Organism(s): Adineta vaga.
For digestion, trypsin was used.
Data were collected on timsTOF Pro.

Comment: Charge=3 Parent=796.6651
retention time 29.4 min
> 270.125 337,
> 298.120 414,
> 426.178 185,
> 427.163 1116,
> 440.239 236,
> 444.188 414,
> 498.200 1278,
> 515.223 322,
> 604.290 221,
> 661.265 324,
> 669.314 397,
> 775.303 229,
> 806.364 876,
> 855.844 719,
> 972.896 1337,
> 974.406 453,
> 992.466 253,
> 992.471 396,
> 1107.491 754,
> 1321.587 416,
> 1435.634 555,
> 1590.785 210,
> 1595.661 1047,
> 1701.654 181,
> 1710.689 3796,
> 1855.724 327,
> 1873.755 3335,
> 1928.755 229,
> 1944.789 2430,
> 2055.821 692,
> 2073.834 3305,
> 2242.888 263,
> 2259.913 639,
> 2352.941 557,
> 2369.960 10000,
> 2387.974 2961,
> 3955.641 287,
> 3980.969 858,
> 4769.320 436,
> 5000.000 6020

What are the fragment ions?
y_3 440.239, y_6 806.364, y_8 992.466, y_9 1107.491, y_11 1321.587, y_12 1435.634, y_13 1595.661, y_14 1710.689, y_14(2+) 855.844, y_15 1873.755, y_16 1944.789, y_16(2+) 972.896, y_17 2073.834, y_18 2259.913, b_3 444.188, b_4 515.223, y_15-H2O 1855.724, y_17-H2O 2055.821, y_18-NH3 2242.888, b_2-NH3 298.120, b_3-H2O 426.178, b_3-NH3 427.163, b_4-NH3 498.200, b_5-NH3 661.265, b_6-H2O 775.303, b_14-H2O 1701.654, parent 2387.974

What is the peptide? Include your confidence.
- QWEAYDC(cam)NDVDSVHNDHQR, 99%

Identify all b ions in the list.
b3 and b4.

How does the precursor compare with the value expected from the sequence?
Computed m/z 796.6613, giving +4.7 ppm error.

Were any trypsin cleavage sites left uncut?
There are none.